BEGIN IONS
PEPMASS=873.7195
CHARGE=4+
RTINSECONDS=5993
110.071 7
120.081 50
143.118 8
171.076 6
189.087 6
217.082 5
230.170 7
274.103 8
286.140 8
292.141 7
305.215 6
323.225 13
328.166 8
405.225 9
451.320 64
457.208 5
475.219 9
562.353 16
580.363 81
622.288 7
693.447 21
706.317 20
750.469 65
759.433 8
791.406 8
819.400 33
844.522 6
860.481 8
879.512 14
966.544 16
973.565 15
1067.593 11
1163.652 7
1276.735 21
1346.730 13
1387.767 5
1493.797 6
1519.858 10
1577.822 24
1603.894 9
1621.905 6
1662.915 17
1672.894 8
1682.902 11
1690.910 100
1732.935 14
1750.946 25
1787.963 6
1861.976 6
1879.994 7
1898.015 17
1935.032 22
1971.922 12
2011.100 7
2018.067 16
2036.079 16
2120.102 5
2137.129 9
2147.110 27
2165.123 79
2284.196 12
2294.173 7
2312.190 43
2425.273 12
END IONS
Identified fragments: 110.07 imm(H), 120.08 imm(F), 171.08 int. TS-H2O, 189.09 int. TS, 217.08 int. SE, 274.10 int. SEG, 292.14 int. PGH, 305.22 cleaved tag, 405.23 int. PGHI, 451.32 y1, 475.22 int. PFTE, 562.35 a3, 580.36 y2, 622.29 int. PFTEF, 693.45 y3, 750.47 y4, 879.51 y5, 966.54 y6, 1067.59 y7, 1163.65 y8-NH3, 1577.82 b13, 1662.92 a14, 1672.89 b14-H2O, 1690.91 b14, 1787.96 b15, 1898.02 y14-NH3, 1935.03 b16, 2018.07 b17-H2O, 2036.08 b17, 2137.13 a18, 2147.11 b18-H2O, 2165.12 b18, 2284.20 a19, 2294.17 b19-H2O, 2312.19 b19, 2425.27 b20
Shortlist:
  (tmtpro)-DGIEPGHIPGSVNIPFTEFLTSEGLEK(tmtpro) [99%]
Theoretical neutral mass: 3490.8481 Da; Matched intensity: 73%; Bond coverage: 14 of 26; Species: Rattus norvegicus; Observed mass: 3490.849 Da; Stretches of unproven order: D1-N13

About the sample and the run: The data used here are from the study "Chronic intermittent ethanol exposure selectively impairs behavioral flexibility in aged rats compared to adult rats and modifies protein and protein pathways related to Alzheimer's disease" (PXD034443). Source organism: Rattus norvegicus. Experimental condition: material: hippocampus; time: young adult (8 weeks old at start); tmt mix: ethanol gavage and water gavage rats; fraction: 5. Protein cleavage by trypsin. Recorded on Q Exactive HF.